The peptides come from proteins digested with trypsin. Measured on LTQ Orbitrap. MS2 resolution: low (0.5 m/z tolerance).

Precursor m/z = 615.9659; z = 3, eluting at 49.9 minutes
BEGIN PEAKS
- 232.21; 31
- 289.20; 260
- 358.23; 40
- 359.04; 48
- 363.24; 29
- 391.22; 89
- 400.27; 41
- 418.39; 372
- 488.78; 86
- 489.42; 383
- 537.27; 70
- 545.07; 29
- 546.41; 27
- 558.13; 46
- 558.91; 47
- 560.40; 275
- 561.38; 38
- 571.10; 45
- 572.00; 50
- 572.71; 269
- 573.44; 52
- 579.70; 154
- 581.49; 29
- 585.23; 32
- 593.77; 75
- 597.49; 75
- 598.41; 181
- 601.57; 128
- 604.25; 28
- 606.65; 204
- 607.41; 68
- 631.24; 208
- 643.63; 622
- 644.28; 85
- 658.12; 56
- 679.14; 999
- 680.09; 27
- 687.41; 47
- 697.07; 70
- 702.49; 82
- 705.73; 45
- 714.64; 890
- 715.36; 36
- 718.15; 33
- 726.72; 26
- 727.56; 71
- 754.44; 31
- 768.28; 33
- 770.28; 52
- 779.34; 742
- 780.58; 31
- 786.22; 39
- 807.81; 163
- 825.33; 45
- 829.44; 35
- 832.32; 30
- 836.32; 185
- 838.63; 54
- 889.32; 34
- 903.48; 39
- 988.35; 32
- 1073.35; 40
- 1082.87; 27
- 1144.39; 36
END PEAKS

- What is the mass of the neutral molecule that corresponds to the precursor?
  Take the m/z, subtract 1.00728, multiply what remains by 3, and you get 1844.876 Da.

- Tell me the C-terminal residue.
  R (arginine).

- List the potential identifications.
  GIGYGPGGGSGAAAAAAAAEGGR
Posterior probability: 99%

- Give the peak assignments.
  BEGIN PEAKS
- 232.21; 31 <y2>
- 289.20; 260 <y3>
- 358.23; 40 <unassigned>
- 359.04; 48 <unassigned>
- 363.24; 29 <unassigned>
- 391.22; 89 <b4>
- 400.27; 41 <y4-H2O>
- 418.39; 372 <y4>
- 488.78; 86 <unassigned>
- 489.42; 383 <y5>
- 537.27; 70 <unassigned>
- 545.07; 29 <unassigned>
- 546.41; 27 <unassigned>
- 558.13; 46 <unassigned>
- 558.91; 47 <unassigned>
- 560.40; 275 <y6>
- 561.38; 38 <y6 isotope>
- 571.10; 45 <unassigned>
- 572.00; 50 <unassigned>
- 572.71; 269 <b15^2+>
- 573.44; 52 <unassigned>
- 579.70; 154 <unassigned>
- 581.49; 29 <unassigned>
- 585.23; 32 <unassigned>
- 593.77; 75 <unassigned>
- 597.49; 75 <unassigned>
- 598.41; 181 <unassigned>
- 601.57; 128 <unassigned>
- 604.25; 28 <unassigned>
- 606.65; 204 <unassigned>
- 607.41; 68 <unassigned>
- 631.24; 208 <y7>
- 643.63; 622 <b17^2+>
- 644.28; 85 <unassigned>
- 658.12; 56 <unassigned>
- 679.14; 999 <b18^2+>
- 680.09; 27 <unassigned>
- 687.41; 47 <unassigned>
- 697.07; 70 <unassigned>
- 702.49; 82 <y8>
- 705.73; 45 <unassigned>
- 714.64; 890 <b19^2+>
- 715.36; 36 <unassigned>
- 718.15; 33 <unassigned>
- 726.72; 26 <unassigned>
- 727.56; 71 <unassigned>
- 754.44; 31 <unassigned>
- 768.28; 33 <unassigned>
- 770.28; 52 <unassigned>
- 779.34; 742 <b20^2+>
- 780.58; 31 <unassigned>
- 786.22; 39 <unassigned>
- 807.81; 163 <b21^2+>
- 825.33; 45 <unassigned>
- 829.44; 35 <unassigned>
- 832.32; 30 <unassigned>
- 836.32; 185 <b22^2+>
- 838.63; 54 <y21^2+>
- 889.32; 34 <unassigned>
- 903.48; 39 <unassigned>
- 988.35; 32 <unassigned>
- 1073.35; 40 <unassigned>
- 1082.87; 27 <unassigned>
- 1144.39; 36 <unassigned>
END PEAKS